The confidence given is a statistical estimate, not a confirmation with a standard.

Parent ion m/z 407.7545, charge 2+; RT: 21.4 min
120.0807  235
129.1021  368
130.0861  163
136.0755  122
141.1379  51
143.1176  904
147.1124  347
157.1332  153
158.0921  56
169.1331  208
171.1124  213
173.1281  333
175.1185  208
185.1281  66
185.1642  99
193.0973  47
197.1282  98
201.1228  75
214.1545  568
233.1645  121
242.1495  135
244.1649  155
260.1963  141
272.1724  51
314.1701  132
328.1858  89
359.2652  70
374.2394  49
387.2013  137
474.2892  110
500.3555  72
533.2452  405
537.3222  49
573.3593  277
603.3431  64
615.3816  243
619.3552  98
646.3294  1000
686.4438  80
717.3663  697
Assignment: (cam)-ALVDVLK
Estimated confidence: 0.85
Alternative assignments: n/a
PTMs: carbamidomethylation on the N-terminus; Theoretical neutral mass: 813.4960 Da; Precursor error: -1.9 ppm; Cleavages seen: 6 of 6; Measured neutral mass: 813.494 Da
Interpreted peaks: 129.1021 = y1-H2O | 130.0861 = y1-NH3 | 147.1124 = y1 | 214.1545 = a2 | 242.1495 = b2 | 260.1963 = y2 | 314.1701 = internal-VDV | 328.1858 = internal-LVD | 359.2652 = y3 | 474.2892 = y4 | 573.3593 = y5 | 686.4438 = y6

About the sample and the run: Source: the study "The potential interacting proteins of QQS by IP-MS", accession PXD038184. The sample derives from Arabidopsis thaliana. The study looks for proteins that interact with QQS during Arabidopsis pollen development. Anther proteins from wild type and from plants overexpressing tagged QQS (35S:QQS-Flag or 35S:QQS-GFP) at flower stages 12-15 were immunoprecipitated with anti-Flag or GFP-Trap beads and analysed by mass spectrometry. Sample details: material: anthers; time: flower stage 12-15; extract: immunoprecipitate. The protease here was trypsin. Mass spectrometer: LTQ. Fragmentation method: HCD.